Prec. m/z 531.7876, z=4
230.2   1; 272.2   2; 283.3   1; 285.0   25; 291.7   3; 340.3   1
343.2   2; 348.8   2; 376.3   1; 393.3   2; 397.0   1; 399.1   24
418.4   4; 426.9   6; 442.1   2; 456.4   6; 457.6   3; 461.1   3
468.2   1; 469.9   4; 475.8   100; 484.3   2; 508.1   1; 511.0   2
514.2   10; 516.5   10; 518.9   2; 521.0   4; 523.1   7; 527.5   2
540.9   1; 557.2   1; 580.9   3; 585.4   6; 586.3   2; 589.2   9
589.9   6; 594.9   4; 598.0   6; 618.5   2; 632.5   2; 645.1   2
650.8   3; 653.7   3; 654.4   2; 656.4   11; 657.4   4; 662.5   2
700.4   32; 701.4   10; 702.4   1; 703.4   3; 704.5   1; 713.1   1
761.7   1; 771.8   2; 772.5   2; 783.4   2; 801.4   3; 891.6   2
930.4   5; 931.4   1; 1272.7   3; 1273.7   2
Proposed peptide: (tmt)-LLEDTENLDRNPGRPR (near certain, 99%)
Modifications: a TMT 6/10/11-plex tag on the N-terminus
Formula: C86[13C]4H151N28[15N]O30
Explained intensity: 60%
Bond coverage: 9 of 15
Taxon: Rattus norvegicus
Observed mass: 2123.121 Da
Termini: one end was not made by the enzyme
Residues the ladder does not order: N7-L8, R10-N11, P12-R16
Peaks accounted for:
| m/z | ion |
|---|---|
| 291.7 | y5++ |
| 343.2 | b1+ |
| 399.1 | y10+++ |
| 426.9 | y7++ |
| 456.4 | b2+ |
| 475.8 | y12+++ |
| 484.3 | y8++ |
| 514.2 | y13+++ |
| 585.4 | b3+ |
| 586.3 | b3+ iso1 |
| 598.0 | y10++ |
| 662.5 | y11++ |
| 700.4 | b4+ |
| 701.4 | b4+ iso1 |
| 771.8 | b11++ |
| 801.4 | b5+ |
| 930.4 | b6+ |
| 931.4 | b6+ iso1 |
| 1272.7 | b9+ |
| 1273.7 | b9+ iso1 |

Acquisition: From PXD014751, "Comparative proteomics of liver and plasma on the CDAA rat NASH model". The analysed material came from Rattus norvegicus. Recorded for this sample: strain: Han Wistar (RjHan:WI); time: 12 weeks on diet; diet: CDAA and CSAA animals mixed in one TMT plex. Protein cleavage by trypsin. Acquisition details: instrument Orbitrap Fusion Lumos, fragmentation CID. Fragment m/z values are accurate only to about 0.5.